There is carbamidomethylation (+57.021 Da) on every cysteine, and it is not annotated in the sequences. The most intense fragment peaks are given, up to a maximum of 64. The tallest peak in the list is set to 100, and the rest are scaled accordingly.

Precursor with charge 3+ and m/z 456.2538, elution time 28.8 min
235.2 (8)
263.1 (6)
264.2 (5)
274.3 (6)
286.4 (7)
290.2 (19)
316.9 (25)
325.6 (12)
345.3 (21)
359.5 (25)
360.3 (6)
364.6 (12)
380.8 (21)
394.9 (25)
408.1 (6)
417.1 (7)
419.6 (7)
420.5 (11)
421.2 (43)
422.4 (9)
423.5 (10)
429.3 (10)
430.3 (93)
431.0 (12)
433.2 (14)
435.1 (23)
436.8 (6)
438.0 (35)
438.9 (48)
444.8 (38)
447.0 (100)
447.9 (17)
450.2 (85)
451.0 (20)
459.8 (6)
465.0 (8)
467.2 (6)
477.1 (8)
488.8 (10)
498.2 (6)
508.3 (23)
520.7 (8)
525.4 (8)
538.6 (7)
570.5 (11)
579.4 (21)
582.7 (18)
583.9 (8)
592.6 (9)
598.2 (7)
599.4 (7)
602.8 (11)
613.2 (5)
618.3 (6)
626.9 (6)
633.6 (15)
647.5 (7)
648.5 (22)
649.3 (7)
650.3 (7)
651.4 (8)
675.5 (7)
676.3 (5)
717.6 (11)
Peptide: QKVDFVAASFVR
Posterior probability: 0.99
PTMs: none
Elemental formula: C63H99N17O17
Calculated monoisotopic mass: 1365.7405 Da
Backbone bonds with an ion: 6 of 11
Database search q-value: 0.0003
Neutral mass: 1365.740 Da
Order not shown by the fragments: Q1-F5, V11-R12
Peak annotations: 274.3 y2, 325.6 y6²⁺, 359.5 b6²⁺, 394.9 b7²⁺, 421.2 y3, 430.3 b8²⁺, 450.2 prec-H2O³⁺, 508.3 y4, 579.4 y5, 618.3 b5, 650.3 y6, 717.6 b6

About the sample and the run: Species: Eubacterium limosum. The digest was prepared with trypsin. MS instrument: Orbitrap Fusion. The fragment scans are low resolution (about ±0.5 m/z).